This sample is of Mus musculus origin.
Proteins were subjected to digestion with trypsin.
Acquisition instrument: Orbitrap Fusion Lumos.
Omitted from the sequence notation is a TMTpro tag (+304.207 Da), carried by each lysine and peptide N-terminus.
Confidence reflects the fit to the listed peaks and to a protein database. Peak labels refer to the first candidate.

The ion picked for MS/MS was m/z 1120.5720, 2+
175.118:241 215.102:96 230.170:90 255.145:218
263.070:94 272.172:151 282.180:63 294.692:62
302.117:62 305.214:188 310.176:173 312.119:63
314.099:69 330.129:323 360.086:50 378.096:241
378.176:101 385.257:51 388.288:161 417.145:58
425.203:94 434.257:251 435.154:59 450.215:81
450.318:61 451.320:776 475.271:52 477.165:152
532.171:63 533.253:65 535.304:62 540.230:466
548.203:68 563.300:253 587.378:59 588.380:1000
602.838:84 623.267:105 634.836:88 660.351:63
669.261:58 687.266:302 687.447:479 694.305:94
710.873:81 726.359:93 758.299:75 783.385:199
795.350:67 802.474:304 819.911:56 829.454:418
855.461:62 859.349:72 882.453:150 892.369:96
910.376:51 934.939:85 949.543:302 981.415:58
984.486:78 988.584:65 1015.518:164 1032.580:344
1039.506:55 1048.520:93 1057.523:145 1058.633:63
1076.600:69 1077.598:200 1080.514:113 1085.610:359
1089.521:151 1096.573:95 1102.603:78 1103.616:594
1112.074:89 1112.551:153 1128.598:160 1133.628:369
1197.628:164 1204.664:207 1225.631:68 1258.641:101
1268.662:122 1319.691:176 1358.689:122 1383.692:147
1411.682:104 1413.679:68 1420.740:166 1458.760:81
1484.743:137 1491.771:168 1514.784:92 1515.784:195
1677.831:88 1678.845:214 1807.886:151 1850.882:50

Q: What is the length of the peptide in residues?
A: Peptide length = 18 residues.

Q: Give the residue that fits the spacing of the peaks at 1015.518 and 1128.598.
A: Observed difference: 113.080. Matching residue: leucine or isoleucine (L/I). Residue mass: 113.084.

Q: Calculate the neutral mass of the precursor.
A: Subtract 1.00728 from the m/z and multiply the result by 2: 2239.129 Da.

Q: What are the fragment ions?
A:
175.118 → y1 +R
829.454 → y8
1015.518 → y10 +GE
1128.598 → y11 +L
1358.689 → y13 +TE
1514.784 → y15 +GV
1677.831 → y16 +Y
434.257 → b1 +E
563.300 → b2 +E
726.359 → b3 +Y
783.385 → b4 +G
882.453 → b5 +V
1112.551 → b7 +TE
1225.631 → b8 +L
1411.682 → b10 +GE
1850.882 → b15-NH3
535.304 → a2
1197.628 → a8
1383.692 → a10
1112.074 → precursor-NH3++
305.214 → tag ion

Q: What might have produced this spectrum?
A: EEYGVTELGEPSNSAVVR
Assignment confidence: secure

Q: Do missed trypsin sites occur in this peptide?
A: None were missed.

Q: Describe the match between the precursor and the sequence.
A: The mass error is +0.1 ppm, as the calculated m/z is 1120.5719.

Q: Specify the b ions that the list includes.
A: b1, b2, b3, b4, b5, b7, b8 and b10.

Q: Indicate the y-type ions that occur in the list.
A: y1, y8, y10, y11, y13, y15 and y16.